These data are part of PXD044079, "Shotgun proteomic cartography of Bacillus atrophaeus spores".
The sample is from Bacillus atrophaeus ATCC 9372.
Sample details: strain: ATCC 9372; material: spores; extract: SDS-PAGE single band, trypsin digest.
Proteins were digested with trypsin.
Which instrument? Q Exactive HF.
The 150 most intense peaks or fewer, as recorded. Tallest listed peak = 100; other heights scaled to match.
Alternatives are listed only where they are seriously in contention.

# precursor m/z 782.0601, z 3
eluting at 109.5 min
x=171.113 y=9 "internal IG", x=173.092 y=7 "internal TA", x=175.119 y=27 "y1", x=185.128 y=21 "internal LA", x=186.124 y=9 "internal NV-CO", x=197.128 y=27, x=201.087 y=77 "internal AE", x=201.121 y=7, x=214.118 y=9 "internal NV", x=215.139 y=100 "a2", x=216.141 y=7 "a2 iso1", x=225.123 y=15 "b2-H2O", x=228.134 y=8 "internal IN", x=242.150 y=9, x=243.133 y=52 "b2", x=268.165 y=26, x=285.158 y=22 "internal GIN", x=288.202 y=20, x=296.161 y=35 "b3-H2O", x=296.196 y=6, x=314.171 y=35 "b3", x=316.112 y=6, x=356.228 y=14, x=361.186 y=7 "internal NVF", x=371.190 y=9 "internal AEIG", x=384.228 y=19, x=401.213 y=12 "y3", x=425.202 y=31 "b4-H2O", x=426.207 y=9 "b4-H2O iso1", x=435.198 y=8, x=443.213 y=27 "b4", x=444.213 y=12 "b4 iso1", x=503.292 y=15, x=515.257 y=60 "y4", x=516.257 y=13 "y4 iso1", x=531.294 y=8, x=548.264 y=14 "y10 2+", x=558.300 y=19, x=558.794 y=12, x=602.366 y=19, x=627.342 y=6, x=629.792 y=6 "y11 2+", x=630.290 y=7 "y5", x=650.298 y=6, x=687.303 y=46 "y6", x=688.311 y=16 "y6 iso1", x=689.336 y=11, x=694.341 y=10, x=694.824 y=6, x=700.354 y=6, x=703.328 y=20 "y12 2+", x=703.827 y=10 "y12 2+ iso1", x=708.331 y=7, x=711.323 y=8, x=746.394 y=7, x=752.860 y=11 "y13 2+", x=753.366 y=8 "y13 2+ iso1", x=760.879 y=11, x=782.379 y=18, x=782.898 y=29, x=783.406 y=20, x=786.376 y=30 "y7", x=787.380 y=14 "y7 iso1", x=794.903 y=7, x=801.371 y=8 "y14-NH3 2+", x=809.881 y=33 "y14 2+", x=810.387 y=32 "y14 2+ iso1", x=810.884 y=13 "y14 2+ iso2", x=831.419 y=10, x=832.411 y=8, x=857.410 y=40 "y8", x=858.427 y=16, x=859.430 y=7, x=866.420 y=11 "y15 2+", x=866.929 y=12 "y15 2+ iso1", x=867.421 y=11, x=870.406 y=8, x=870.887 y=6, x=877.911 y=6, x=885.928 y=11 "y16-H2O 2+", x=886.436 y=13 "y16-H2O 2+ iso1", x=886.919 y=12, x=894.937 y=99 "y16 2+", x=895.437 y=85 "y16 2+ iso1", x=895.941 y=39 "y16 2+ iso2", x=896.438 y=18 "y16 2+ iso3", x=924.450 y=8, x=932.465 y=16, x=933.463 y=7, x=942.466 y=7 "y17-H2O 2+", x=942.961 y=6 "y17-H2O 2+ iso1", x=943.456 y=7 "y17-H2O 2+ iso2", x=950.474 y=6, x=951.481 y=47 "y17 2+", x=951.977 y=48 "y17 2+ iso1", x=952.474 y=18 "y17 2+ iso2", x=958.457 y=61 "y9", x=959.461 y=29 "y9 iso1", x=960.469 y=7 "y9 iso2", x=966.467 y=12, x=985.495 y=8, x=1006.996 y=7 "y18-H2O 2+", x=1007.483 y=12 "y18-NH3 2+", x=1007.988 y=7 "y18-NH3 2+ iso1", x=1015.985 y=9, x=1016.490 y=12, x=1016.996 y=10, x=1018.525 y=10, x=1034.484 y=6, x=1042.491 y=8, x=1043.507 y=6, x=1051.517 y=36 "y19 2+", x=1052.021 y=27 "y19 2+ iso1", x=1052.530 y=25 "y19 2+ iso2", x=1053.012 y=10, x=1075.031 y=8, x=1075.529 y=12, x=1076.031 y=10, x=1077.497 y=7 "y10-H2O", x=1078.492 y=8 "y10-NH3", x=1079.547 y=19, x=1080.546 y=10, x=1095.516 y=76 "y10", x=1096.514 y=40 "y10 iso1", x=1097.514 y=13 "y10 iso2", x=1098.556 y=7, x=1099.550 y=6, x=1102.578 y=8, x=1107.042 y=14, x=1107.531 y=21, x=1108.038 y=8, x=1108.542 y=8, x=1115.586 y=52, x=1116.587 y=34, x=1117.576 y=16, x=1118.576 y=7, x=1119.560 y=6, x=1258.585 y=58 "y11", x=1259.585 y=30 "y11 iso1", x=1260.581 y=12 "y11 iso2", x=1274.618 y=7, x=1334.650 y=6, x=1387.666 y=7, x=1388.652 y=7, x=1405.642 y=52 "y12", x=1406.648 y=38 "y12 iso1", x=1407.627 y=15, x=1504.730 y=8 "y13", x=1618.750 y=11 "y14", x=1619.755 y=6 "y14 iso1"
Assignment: ELAEIGINVFYHTAVGDNPER
Est. probability: 99%
PTMs: none; Elemental formula: C104H158N28O34; Mass error: +3.8 ppm; Matched intensity: 69%; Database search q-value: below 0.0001; Protein's organism: Bacillus atrophaeus; Measured neutral mass: 2343.158 Da; Order taken from the database: E1-L2, P19-E20